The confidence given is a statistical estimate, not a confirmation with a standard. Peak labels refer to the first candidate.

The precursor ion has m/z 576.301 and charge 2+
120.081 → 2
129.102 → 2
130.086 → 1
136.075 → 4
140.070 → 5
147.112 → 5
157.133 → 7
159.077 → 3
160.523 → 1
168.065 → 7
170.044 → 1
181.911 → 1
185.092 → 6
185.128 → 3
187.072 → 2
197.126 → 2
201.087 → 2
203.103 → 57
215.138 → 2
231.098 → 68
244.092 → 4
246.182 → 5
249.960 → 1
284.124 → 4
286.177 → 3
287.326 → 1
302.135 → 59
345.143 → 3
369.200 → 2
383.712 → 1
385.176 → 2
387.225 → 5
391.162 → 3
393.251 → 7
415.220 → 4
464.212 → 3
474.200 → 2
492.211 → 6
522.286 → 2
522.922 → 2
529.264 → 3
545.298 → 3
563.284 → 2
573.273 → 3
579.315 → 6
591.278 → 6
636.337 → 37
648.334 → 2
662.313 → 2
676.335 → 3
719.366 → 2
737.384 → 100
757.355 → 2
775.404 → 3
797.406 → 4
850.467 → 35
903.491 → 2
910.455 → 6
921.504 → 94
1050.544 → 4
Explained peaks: {"737.384": "y(7)", "921.504": "y(9)", "231.098": "b(2)", "302.135": "b(3)", "203.103": "a(2)", "636.337": "y(6)", "850.467": "y(8)", "393.251": "y(3)", "157.133": "internal-AI-CO", "579.315": "y(5)", "387.225": "a(4)", "147.112": "y(1)", "246.182": "y(2)", "415.220": "b(4)", "284.124": "b(3)-H2O", "244.092": "internal-GGE", "1050.544": "y(10)", "345.143": "internal-TGGE", "391.162": "internal-GGEF", "185.128": "internal-AI", "286.177": "internal-AIT", "159.077": "internal-TG", "201.087": "internal-EA", "903.491": "y(9)-H2O", "187.072": "internal-GE", "215.138": "internal-IT", "719.366": "y(7)-H2O", "129.102": "y(1)-H2O", "120.081": "imm. F", "130.086": "y(1)-NH3"}
Ranked matches:
  TEAITGGEFVK - very strong, 99%
Modified residues: none
Monoisotopic mass: 1150.5870 Da
Intensity explained: 86%
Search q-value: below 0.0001
Organism: Ferrimicrobium acidiphilum
Precursor neutral mass: 1150.587 Da

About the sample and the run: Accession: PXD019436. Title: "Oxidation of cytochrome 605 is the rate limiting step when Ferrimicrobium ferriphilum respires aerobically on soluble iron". Sampled organism(s): Ferrimicrobium acidiphilum DSM 19497. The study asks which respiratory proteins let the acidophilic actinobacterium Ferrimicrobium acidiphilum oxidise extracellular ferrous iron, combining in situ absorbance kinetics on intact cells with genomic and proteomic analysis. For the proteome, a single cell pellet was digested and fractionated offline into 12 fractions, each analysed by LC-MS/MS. Sample conditions: strain: DSM 19497; material: cells. Cleaved with trypsin. Acquisition details: instrument Orbitrap Fusion, fragmentation HCD.